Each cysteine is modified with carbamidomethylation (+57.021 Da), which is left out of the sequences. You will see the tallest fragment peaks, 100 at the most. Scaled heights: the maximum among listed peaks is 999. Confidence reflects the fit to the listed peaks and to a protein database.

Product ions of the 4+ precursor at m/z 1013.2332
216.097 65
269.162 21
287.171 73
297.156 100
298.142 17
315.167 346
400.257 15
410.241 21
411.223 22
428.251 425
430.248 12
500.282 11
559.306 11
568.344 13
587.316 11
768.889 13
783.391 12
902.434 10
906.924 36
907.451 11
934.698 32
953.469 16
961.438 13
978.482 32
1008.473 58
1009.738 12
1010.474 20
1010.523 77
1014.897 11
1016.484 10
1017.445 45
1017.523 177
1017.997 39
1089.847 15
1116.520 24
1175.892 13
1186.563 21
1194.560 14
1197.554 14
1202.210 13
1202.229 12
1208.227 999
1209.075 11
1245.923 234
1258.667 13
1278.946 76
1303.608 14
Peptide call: NTVIPEEPM(ox)FRPEFPSQEPEHDVVIVGEDESPIDR
How sure: 90%
Formula: C177H269N45O62S
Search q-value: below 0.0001
Observed mass: 4048.904 Da
Order not fixed by the main ion series: N1-T2, P5-E7, P8-Q17, P19-I25, G27-E30, P32-R35
Assignments: {"500.282": "y4", "587.316": "y5 +S", "1017.445": "y9", "1116.520": "y10 +V", "953.469": "y17(2+)", "1017.997": "y18(2+) +E", "1089.847": "y28(3+)", "1208.227": "y31(3+) +PEE", "1245.923": "y32(3+) +I", "934.698": "y32(4+)", "1278.946": "y33(3+) +V", "216.097": "b2 +NT", "315.167": "b3 +V", "428.251": "b4 +I", "783.391": "b7 +PEE", "1008.473": "b17(2+)", "1303.608": "y23-17(2+)", "297.156": "b3-18", "298.142": "b3-17", "410.241": "b4-18", "411.223": "b4-17", "287.171": "a3", "400.257": "a4"}

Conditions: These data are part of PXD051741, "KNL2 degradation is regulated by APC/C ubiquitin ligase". This one is from Arabidopsis thaliana. Experimental condition: extract: IgG bead affinity purification, in-gel tryptic digest. The proteins underwent trypsin digestion. The mass spectrometer was maXis.